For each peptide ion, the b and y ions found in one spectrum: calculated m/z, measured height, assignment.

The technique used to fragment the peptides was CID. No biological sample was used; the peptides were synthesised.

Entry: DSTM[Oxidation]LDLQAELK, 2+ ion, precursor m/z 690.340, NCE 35
260.1969 21 y2
304.1139 1 b3
389.2395 21 y3
451.1493 14 b4
460.2766 52 y4
538.7864 13 y9²⁺
564.2334 31 b5
588.3351 43 y5
589.3103 70 y10²⁺
632.8263 13 y11²⁺
679.2603 23 b6
701.4192 37 y6
792.3444 26 b7
816.4462 100 y7
920.4030 26 b8
929.5302 78 y8
991.4401 22 b9
1076.5657 20 y9
1120.4827 33 b10
1177.6133 3 y10
1233.5668 30 b11

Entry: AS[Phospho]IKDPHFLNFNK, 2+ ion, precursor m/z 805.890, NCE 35
261.1557 2 y2
391.7134 1 y6²⁺
408.2242 3 y3
480.2218 2 b4
522.2671 8 y4
545.2601 2 b9²⁺
566.2827 1 y9²⁺
595.2487 26 b5
630.3302 6 y10²⁺
635.3511 7 y5
686.8723 42 y11²⁺
692.3015 1 b6
732.8372 8 b12²⁺
770.3714 6 y12²⁺
782.4196 9 y6
829.3604 1 b7
919.4785 1 y7
976.4288 1 b8
1016.5312 100 y8
1089.5128 2 b9
1131.5582 15 y9
1203.5558 2 b10
1259.6531 4 y10

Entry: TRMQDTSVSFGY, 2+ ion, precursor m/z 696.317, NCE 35
239.1026 17 y2
258.1561 2 b2
386.1711 19 y3
460.2187 2 b8²⁺
473.2031 43 y4
503.7347 5 b9²⁺
517.2551 11 b4
572.2715 9 y5
577.2690 13 b10²⁺
605.7797 50 b11²⁺
632.2820 10 b5
659.3035 12 y6
733.3298 18 b6
760.3512 6 y7
820.3618 11 b7
875.3781 5 y8
919.4302 100 b8
1006.4622 38 b9
1134.4772 6 y10
1153.5306 28 b10
1210.5521 7 b11

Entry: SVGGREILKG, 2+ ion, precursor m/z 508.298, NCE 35
187.1077 10 b2
204.1343 14 y2
317.2183 6 y3
350.1928 1 b7²⁺
386.7374 1 y7²⁺
406.7349 1 b8²⁺
415.2481 27 y8²⁺
430.3024 4 y4
457.2518 2 b5
464.7823 5 y9²⁺
470.7823 7 b9²⁺
586.2944 7 b6
699.3784 24 b7
772.4676 2 y7
812.4625 100 b8
829.4890 31 y8

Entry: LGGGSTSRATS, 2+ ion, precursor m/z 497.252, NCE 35
171.1128 7 b2
207.0975 8 y2
228.1343 3 b3
278.1347 2 y3
285.1557 7 b4
355.1774 2 y7²⁺
358.6879 1 b8²⁺
372.1878 8 b5
394.2065 19 b9²⁺
412.1989 10 y9²⁺
434.2358 9 y4
440.7096 11 y10²⁺
444.7303 100 b10²⁺
473.2354 6 b6
521.2678 28 y5
622.3155 32 y6
709.3475 15 y7
716.3686 13 b8
766.3690 9 y8
787.4057 25 b9
823.3904 30 y9
880.4119 16 y10
888.4534 5 b10

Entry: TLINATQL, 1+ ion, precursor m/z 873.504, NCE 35
328.2231 2 b3
361.2082 3 y3
432.2453 3 y4
442.2660 5 b4
513.3031 25 b5
546.2882 22 y5
614.3508 41 b6
659.3723 26 y6
742.4094 100 b7
772.4564 3 y7

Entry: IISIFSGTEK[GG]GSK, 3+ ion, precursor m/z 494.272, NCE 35
227.1754 7 b2
527.7618 5 y9²⁺
584.3038 2 y10²⁺
627.8199 100 y11²⁺
684.3619 7 y12²⁺

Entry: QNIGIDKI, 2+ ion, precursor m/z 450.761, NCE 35
132.1019 19 y1
243.1088 85 b2
329.7103 100 y6²⁺
385.2138 27 b7²⁺
641.3253 23 b6
658.4134 100 y6
769.4203 31 b7
772.4564 12 y7

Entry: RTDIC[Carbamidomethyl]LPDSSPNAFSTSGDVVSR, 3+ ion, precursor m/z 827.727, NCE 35
262.1510 7 y2
361.2194 10 y3
373.1830 4 b3
428.7209 1 b7²⁺
454.2276 2 y9²⁺
460.2878 12 y4
486.2671 7 b4
527.7618 5 y10²⁺
529.7504 4 b9²⁺
563.2804 2 y11²⁺
573.2664 6 b10²⁺
575.3148 10 y5
620.3018 2 y12²⁺
621.7928 2 b11²⁺
632.3362 49 y6
646.2977 10 b5
668.8282 95 y13²⁺
678.8143 4 b12²⁺
712.3442 11 y14²⁺
714.3328 75 b13²⁺
719.3682 42 y7
755.8602 9 y15²⁺
759.3818 73 b6
787.8670 100 b14²⁺
813.3737 10 y16²⁺
820.4159 31 y8
856.4346 2 b7
861.9001 76 y17²⁺
881.9069 21 b16²⁺
907.4479 84 y9
918.4421 13 y18²⁺
925.4229 36 b17²⁺
953.9336 6 b18²⁺
971.4615 10 b8
998.4575 4 y19²⁺
1011.4471 9 b19²⁺
1054.5164 40 y10
1058.4935 9 b9
1060.9813 26 b20²⁺
1110.5155 34 b21²⁺
1112.5129 4 y21²⁺
1125.5535 6 y11
1145.5255 46 b10
1154.0315 8 b22²⁺
1239.5964 3 y12
1336.6492 13 y13
1356.6212 2 b12
1423.6812 2 y14
1427.6583 4 b13
1574.7268 2 b14

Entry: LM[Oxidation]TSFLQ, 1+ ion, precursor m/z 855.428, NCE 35
260.1605 4 y2
261.1267 4 b2
362.1744 8 b3
407.2289 4 y3
449.2065 26 b4
494.2609 8 y4
595.3086 42 y5
596.2748 45 b5
709.3589 100 b6
742.3440 8 y6

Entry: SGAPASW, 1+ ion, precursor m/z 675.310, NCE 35
292.1292 6 y2
313.1506 1 b4
384.1878 11 b5
460.2191 100 y4
471.2198 40 b6
531.2562 6 y5

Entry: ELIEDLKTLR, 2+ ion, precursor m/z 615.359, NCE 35
175.1190 2 y1
243.1339 25 b2
288.2030 8 y2
315.7185 5 y5²⁺
356.2180 5 b3
373.2320 10 y6²⁺
389.2507 45 y3
437.7533 20 y7²⁺
471.7608 3 b8²⁺
485.2606 6 b4
494.2953 100 y8²⁺
517.3456 38 y4
550.8373 28 y9²⁺
600.2875 8 b5
630.4297 51 y5
713.3716 6 b6
745.4567 54 y6
841.4666 2 b7
874.4993 75 y7
942.5142 2 b8
987.5833 30 y8
1055.5983 3 b9

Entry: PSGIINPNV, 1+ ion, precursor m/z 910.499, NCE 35
329.1819 25 y3
355.1976 15 b4
443.2249 33 y4
468.2816 19 b5
556.3090 5 y5
582.3246 100 b6
679.3774 7 b7
726.4145 5 y7
793.4203 20 b8
813.4465 2 y8

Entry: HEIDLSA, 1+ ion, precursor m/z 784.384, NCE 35
267.1088 13 b2
380.1928 14 b3
495.2198 42 b4
518.2820 4 y5
608.3038 100 b5
647.3246 4 y6
695.3359 68 b6